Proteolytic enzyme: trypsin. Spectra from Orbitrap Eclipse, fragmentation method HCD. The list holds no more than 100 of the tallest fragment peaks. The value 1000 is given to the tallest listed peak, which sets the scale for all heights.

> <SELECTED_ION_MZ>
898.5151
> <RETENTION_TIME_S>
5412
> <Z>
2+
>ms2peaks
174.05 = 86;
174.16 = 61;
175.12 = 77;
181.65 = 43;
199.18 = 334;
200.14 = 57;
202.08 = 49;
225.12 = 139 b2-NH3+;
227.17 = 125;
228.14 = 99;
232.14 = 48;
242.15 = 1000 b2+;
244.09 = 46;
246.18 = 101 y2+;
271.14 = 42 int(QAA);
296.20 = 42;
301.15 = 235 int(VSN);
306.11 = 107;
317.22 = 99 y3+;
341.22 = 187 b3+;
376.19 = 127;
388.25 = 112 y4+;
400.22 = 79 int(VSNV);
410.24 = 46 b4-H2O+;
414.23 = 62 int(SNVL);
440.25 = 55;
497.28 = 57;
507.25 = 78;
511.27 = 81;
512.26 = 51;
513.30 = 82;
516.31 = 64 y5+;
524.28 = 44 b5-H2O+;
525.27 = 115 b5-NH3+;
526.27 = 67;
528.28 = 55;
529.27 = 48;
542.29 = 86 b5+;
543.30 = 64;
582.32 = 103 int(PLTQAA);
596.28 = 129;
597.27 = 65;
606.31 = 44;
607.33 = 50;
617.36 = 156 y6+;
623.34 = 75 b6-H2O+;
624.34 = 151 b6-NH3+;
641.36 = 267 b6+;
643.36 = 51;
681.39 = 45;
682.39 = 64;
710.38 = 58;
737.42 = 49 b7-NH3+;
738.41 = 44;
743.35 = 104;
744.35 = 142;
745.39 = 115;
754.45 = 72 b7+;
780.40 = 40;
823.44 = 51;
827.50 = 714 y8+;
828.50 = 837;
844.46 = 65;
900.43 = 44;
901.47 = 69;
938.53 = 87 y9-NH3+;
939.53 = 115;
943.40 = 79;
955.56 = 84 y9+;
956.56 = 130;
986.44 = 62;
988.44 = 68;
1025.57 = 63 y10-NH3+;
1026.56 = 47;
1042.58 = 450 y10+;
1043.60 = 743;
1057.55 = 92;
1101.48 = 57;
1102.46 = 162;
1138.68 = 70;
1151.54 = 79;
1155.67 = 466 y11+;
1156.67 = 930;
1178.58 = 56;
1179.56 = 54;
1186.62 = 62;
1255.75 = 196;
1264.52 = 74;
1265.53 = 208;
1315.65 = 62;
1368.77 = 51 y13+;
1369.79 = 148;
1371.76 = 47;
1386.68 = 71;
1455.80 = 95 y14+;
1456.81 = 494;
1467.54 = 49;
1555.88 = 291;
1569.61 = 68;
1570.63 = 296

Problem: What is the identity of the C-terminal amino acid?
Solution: The residue is lysine (K).

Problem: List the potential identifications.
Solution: LQVSNVLSQPLTQAAVK, confident
Probably mixed in: VAGALAEEGVGLEEIANR (2+, m/z 899.47): y1+ = 175.12, b3+ = 228.14, y8+ = 901.47, y12+ = 1315.65, y13+ = 1386.68